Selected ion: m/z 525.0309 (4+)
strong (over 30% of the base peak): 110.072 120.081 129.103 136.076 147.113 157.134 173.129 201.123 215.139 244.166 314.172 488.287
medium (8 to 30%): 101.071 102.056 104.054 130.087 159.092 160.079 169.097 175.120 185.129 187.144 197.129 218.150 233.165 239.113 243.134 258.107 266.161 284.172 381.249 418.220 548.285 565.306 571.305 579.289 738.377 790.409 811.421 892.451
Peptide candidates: {"ELAIEALSLASSTHNYLHK": 0.90}
Precursor mass error: +2.0 ppm
Matched intensity: 40%
Backbone bonds with an ion: 6 of 18
Source protein: MGS207 protein (NCU00518, Q7SE55)
Measured neutral mass: 2096.094 Da
Stretches of unproven order: E1-L2, I4-L9, A10-T13, H14-L17
What each peak is: a1 (102.06), imm(H) (110.07), y1-H2O (129.10), y1-NH3 (130.09), imm(Y) (136.08), y1 (147.11), a2 (215.14), b2 (243.13), y2-H2O (266.16), y2 (284.17), b3 (314.17), y10 2+ (579.29), y6 (811.42)

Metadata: Sample origin: Neurospora crassa. Recorded for this sample: strain: FGSC 2489; genotype: wild type; medium: Vogel's salts, pre-grown on 2% sucrose; treatment: D-galacturonic acid + L-rhamnose; dose: 1 mM each; time: 2 minute. Peptides were generated by digestion with trypsin. Spectra were acquired on Q Exactive.